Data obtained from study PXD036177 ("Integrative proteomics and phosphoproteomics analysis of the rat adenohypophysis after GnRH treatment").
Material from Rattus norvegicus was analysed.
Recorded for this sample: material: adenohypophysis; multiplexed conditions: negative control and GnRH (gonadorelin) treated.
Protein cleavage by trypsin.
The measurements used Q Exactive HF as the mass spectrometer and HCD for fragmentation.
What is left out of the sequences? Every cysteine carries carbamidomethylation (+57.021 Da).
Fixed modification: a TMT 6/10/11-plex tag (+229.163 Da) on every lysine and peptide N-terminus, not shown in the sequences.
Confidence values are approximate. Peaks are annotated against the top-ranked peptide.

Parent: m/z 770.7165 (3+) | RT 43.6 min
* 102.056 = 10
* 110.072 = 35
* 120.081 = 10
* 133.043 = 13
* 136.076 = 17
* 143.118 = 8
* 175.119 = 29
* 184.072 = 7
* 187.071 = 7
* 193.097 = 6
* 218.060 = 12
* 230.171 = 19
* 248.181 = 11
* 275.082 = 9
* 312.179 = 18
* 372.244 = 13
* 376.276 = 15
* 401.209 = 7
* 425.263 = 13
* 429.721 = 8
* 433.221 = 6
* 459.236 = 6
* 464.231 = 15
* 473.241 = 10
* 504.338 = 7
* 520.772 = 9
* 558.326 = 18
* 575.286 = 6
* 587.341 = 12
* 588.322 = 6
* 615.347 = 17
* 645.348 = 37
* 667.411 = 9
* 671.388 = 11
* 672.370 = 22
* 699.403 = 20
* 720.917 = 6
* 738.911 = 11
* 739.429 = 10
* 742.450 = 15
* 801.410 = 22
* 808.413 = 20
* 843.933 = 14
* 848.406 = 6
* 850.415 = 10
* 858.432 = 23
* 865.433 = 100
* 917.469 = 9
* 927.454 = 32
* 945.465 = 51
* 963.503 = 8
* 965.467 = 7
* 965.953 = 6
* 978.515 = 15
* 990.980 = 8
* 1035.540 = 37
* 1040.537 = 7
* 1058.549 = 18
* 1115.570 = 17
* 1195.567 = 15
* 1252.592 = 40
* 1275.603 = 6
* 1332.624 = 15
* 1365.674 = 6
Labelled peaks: immonium E = 102.056, immonium H = 110.072, immonium C(cam) = 133.043, immonium Y = 136.076, y(1) = 175.119, GE internal = 187.071, GC internal = 218.060, intact tag = 230.171, GCG internal = 275.082, y(2) = 312.179, b(2) = 372.244, y(3) = 425.263, y(7)^2 = 433.221, b(3) = 558.326, y(4) = 588.322, b(4) = 615.347, y(5) = 645.348, b(5) = 672.370, b(6) = 801.410, y(6) = 808.413, y(16)^2 = 848.406, b(7) = 858.432, y(7) = 865.433, a(8) = 917.469, b(8)-18 = 927.454, b(8) = 945.465, y(8) = 978.515, y(9) = 1035.540, b(9)-18 = 1040.537, b(9) = 1058.549, b(10) = 1115.570, y(10) = 1195.567, y(11) = 1252.592, b(11) = 1275.603, b(12) = 1332.624, y(12) = 1365.674
What it could be: {"AAWGGEGSLGCGIGYGYLHR": 0.99}
Modifications: only the fixed ones; Formula: C100[13C]4H153N28[15N]O29S; Matched intensity: 73%; Cleavages seen: 18 of 19; Protein: Golgi reassembly-stacking protein 1 (Gorasp1, O35254); Location: 181-200; Observed mass: 2309.128 Da